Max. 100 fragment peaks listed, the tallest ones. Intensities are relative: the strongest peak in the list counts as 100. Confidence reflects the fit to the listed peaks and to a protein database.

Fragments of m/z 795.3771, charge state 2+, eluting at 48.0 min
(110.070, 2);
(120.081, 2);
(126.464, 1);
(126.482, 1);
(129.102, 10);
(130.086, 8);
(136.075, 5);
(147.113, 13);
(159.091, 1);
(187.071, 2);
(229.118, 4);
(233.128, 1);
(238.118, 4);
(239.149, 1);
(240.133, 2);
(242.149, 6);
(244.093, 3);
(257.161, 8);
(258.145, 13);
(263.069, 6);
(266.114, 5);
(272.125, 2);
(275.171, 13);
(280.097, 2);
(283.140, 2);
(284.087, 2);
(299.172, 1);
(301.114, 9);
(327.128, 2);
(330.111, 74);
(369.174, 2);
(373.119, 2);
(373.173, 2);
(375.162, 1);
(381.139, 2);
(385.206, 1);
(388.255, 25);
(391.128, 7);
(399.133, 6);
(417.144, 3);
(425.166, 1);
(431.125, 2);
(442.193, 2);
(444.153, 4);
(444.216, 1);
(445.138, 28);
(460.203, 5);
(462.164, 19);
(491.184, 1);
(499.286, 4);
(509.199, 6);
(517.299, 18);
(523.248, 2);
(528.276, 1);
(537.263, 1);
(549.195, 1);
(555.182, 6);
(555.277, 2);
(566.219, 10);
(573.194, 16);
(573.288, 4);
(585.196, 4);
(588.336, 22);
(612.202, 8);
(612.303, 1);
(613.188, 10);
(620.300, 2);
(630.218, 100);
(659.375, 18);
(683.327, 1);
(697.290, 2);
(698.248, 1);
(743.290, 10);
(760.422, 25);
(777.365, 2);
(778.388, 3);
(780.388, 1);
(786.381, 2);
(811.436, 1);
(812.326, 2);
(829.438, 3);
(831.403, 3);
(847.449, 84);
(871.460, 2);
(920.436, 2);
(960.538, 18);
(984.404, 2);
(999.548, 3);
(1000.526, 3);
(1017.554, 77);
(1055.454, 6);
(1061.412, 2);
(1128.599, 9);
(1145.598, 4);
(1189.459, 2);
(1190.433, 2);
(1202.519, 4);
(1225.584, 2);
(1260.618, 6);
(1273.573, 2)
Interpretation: (-17.03)-QAM(+15.99)DQGLSTAAELQK [0.99]
Mods: cyclisation to pyroglutamate on the N-terminus and oxidation on M3
Formula: C65H108N18O26S
Precursor mass error: -0.4 ppm
Intensity explained: 87%
Bond coverage: 12 of 14
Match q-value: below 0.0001
From protein: NB-ARC domain-containing protein (SMACR_07009, A0A8S8ZT24)
Residues: 992-1006
Precursor neutral mass: 1588.740 Da
Residues the ladder does not order: Q1-M3
Annotated peaks: 630.218 b6; 847.449 y8; 1017.554 y10; 330.111 b3; 445.138 b4; 388.255 y3; 760.422 y7; 588.336 y5; 462.164 int AM(+15.99)DQ; 659.375 y6; 960.538 y9; 517.299 y4; 573.194 b5; 147.113 y1; 258.145 y2-NH3; 275.171 y2; 129.102 y1-H2O; 613.188 b6-NH3; 743.290 b7; 566.219 b6-CH4SO; 301.114 int DQG; 1128.599 y11-NH3; 257.161 y2-H2O; 612.202 b6-H2O; 130.086 y1-NH3; 391.128 int M(+15.99)DQ; 555.182 b5-H2O; 242.149 int LQ; 263.069 int M(+15.99)D; 1260.618 y12; 509.199 b5-CH4SO; 1055.454 b11-H2O; 266.114 b3-CH4SO; 1202.519 b12; 1145.598 y11; 499.286 y4-H2O; 829.438 y8-H2O; 417.144 a4; 999.548 y10-H2O; 244.093 int DQ; 1000.526 y10-NH3; 373.173 int TAAE; 381.139 b4-CH4SO; 272.125 int AAE; 786.381 p-H2O²⁺; 984.404 b10-H2O; 812.326 b8-H2O; 299.172 int QGL; 385.206 int AAEL

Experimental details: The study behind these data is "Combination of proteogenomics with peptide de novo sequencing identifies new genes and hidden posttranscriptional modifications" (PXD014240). The sample comes from Sordaria macrospora. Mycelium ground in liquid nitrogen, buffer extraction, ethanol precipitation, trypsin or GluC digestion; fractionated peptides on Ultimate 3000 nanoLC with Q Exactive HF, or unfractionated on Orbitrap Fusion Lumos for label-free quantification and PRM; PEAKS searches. Sample conditions: strain: R19027 (wild type); genotype: wild type; genome: PRJNA391581; material: mycelium; time: 7 days; medium: BMM liquid medium; method: trypsin digestion, pH 8. Digestion protease: trypsin.